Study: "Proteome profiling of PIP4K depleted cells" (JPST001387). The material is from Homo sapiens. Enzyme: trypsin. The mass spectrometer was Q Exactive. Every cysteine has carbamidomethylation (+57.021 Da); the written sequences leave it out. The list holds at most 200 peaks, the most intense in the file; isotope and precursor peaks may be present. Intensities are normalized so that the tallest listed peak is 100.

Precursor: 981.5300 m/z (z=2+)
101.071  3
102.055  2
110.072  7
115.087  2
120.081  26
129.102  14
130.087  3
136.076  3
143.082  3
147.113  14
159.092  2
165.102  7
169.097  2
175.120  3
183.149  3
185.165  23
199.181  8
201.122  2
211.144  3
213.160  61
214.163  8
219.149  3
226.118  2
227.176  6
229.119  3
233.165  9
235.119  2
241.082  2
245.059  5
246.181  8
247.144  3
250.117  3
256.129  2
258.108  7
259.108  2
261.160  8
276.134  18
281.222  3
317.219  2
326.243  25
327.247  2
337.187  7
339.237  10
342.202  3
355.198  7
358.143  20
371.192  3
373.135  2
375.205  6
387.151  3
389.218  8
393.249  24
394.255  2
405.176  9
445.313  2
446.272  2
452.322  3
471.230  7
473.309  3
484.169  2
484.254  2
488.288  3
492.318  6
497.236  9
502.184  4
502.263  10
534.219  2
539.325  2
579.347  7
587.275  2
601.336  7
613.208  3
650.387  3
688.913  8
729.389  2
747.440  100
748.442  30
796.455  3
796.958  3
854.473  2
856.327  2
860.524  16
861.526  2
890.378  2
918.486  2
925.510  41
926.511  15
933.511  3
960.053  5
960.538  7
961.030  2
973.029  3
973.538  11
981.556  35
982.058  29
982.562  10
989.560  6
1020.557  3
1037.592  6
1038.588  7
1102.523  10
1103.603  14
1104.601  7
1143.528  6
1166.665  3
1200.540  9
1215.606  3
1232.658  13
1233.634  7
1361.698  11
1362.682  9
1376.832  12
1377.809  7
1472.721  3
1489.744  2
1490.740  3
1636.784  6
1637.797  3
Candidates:
- VLIFQEENEIPASVFVK: 99%
Modifications: none; Calculated mass: 1961.0510 Da; Explained intensity: 59%; Cleavages seen: 15 of 16; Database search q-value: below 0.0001; Protein's organism: Homo sapiens; Measured neutral mass: 1961.045 Da; Order not shown by the fragments: V1-L2
Fragment annotation:
ion	m/z
immonium Q	101.071
immonium E	102.055
immonium F	120.081
y1-H2O	129.102
y1-NH3	130.087
y1	147.113
int. PA	169.097
int. IP-CO	183.149
a2	185.165
int. LI-CO	199.181
int. IP	211.144
b2	213.160
b2+i	214.163
int. VF-CO	219.149
int. LI	227.176
int. IF-CO	233.165
y2	246.181
int. VF	247.144
int. PAS	256.129
int. QE	258.108
int. IF	261.160
int. FQ	276.134
b3	326.243
b3+i	327.247
int. PASV	355.198
int. EEN	373.135
int. QEE	387.151
int. IFQ	389.218
y3	393.249
y3+i	394.255
int. FQE	405.176
b4	473.309
y4	492.318
int. PASVF	502.263
int. FQEE	534.219
y5	579.347
int. PASVFV	601.336
y6	650.387
y7	747.440
y7+i	748.442
y8	860.524
y8+i	861.526
precursor-NH3²⁺	973.029
y9	989.560
b9	1102.523
y10	1103.603
y10+i	1104.601
b10	1215.606
y11	1232.658
y12	1361.698
y13-NH3	1472.721
y13	1489.744
y13+i	1490.740